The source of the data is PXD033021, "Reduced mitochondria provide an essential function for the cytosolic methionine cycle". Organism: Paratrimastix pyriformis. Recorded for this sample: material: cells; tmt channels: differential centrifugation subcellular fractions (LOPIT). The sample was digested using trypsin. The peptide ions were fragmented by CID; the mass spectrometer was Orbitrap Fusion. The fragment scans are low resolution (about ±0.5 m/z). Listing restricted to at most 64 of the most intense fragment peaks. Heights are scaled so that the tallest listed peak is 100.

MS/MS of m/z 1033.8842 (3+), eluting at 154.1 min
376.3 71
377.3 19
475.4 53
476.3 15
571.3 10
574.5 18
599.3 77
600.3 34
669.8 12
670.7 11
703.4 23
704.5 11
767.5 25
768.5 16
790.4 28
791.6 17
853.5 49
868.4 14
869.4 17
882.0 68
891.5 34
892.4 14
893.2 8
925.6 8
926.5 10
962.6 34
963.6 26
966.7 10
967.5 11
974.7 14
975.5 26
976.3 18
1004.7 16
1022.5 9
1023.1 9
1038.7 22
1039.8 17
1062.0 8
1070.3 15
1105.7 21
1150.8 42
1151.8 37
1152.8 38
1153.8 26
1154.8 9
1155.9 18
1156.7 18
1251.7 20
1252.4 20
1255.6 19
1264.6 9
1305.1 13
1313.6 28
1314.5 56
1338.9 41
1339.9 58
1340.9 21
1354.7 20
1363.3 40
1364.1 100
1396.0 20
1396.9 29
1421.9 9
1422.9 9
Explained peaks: y1 +K[+229.1629] 376.3; y2 +V 475.4; y3 +V 574.5; y4 +E 703.4; y5 +S 790.4; y6 +T 891.5; y7 +A 962.6; y9 +GM 1150.8; y12 +GDV 1421.9; y16^2 974.7; b4 599.3; b6 +PA 767.5; b8 +TG 925.6; b9 +I 1038.7; b10 +N 1152.8; b11 +W 1338.9; b12 +G 1396.0; b17^2 975.5; b21^2 1155.9; b24^2 +SEV 1313.6; b17-H2O^2 966.7; b7 or b15^2 868.4; y1 iso1 377.3; y2 iso1 476.3; b4 iso1 600.3; y4 iso1 704.5; b6 iso1 768.5; y5 iso1 791.6; y6 iso1 892.4; y7 iso1 963.6; b9 iso1 1039.8; y9 iso1 1151.8; b10 iso1 1153.8; y12 iso1 1422.9
Candidate: [+229.1629]-AQGLPATGINWGPWGDVGMATSEVVK[+229.1629], 0.99
Modified residues: a TMT 6/10/11-plex tag on the N-terminus and a TMT 6/10/11-plex tag on K26
Molecular formula: C134[13C]8H221N33[15N]2O40S
Error: +1.4 ppm
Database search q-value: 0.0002
Source protein: Narbonolide/10-deoxymethynolide synthase PikA1 (PAPYR_8948, A0ABQ8U9J5)
Precursor neutral mass: 3098.631 Da
Order not shown by the fragments: A1-L4, P5-A6, T7-G8, P13-W14, G15-V17, G18-M19